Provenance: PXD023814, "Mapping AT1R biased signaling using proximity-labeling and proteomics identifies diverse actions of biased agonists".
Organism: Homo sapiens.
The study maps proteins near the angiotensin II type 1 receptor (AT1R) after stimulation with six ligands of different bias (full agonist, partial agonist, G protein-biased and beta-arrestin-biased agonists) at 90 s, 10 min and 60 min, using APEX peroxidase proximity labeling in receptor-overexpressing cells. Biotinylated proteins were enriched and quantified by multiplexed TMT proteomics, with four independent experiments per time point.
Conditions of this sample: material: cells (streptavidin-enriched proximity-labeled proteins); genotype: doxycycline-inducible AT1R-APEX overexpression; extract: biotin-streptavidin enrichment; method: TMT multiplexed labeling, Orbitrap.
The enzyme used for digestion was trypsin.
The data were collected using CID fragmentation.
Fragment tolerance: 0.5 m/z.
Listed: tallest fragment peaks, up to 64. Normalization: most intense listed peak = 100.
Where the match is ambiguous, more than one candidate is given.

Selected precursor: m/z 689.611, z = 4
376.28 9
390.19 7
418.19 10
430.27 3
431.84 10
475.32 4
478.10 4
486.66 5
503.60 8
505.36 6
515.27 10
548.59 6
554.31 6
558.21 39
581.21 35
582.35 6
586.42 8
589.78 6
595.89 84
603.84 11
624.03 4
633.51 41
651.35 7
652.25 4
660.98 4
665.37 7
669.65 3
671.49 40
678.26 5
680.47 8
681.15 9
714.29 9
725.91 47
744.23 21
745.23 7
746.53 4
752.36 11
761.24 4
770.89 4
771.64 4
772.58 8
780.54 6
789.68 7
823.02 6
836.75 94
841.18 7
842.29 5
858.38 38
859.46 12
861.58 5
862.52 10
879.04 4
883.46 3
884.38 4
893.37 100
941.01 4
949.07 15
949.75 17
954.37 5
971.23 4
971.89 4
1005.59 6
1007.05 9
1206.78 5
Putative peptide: [TMT6plex]-GLHIVVHADELEELINYYQDR
Probability correct: 99%
Monoisotopic mass: 2754.4180 Da
Share of listed intensity explained: 68%
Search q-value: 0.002
Protein match: Clathrin heavy chain 1 (CLTC, Q00610)
Organism: Homo sapiens
Peptide ends: one end was not made by the enzyme
What each peak is:
418.19,y3
515.27,b12(3+)
558.21,b13(3+)
581.21,y4
582.35,y4 iso1
595.89,b14(3+)
633.51,b15(3+)
671.49,b16(3+) or y10(2+)
725.91,b17(3+)
744.23,y5
745.23,y5 iso1
836.75,b13(2+)
858.38,y6
859.46,y6 iso1
893.37,b14(2+)
949.75,b15(2+)
1007.05,b16(2+)